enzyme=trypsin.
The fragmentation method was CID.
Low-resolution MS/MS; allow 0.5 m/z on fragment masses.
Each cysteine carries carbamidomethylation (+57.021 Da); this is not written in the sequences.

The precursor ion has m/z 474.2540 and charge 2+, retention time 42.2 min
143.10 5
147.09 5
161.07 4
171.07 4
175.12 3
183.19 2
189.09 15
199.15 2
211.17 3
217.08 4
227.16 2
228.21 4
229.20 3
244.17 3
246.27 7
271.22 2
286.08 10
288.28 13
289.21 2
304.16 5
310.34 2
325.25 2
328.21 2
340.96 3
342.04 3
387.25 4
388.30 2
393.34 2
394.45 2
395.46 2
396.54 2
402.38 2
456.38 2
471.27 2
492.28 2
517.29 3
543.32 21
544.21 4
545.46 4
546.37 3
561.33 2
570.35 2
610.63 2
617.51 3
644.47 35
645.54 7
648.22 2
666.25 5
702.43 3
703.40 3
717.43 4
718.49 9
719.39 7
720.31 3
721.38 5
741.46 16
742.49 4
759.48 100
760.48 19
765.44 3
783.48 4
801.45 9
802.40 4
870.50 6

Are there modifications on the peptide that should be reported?
No reportable modification.

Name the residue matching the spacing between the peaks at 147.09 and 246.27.
A difference of 99.18 is observed; it matches valine (V), residue mass 99.07.

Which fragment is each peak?
147.09 (y1), 246.27 (y2), 456.38 (y4), 543.32 (y5), 644.47 (y6), 759.48 (y7), 189.09 (b2), 304.16 (b3), 492.28 (b5), 702.43 (b7), 801.45 (b8), 228.21 (y2-H2O), 741.46 (y7-H2O), 171.07 (b2-H2O), 286.08 (b3-H2O), 387.25 (b4-H2O), 783.48 (b8-H2O), 161.07 (a2), 561.33 (a6), 544.21 (y5 isotope), 645.54 (y6 isotope), 760.48 (y7 isotope), 802.40 (b8 isotope)

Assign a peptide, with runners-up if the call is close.
1. STDTSPLVK	0.99

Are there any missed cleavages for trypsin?
No, none.

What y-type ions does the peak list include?
y1, y2, y4, y5, y6 and y7.

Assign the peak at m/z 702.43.
The annotation at m/z 702.43 is b7, which stands for the first 7 residues (STDTSPL), charge 1+.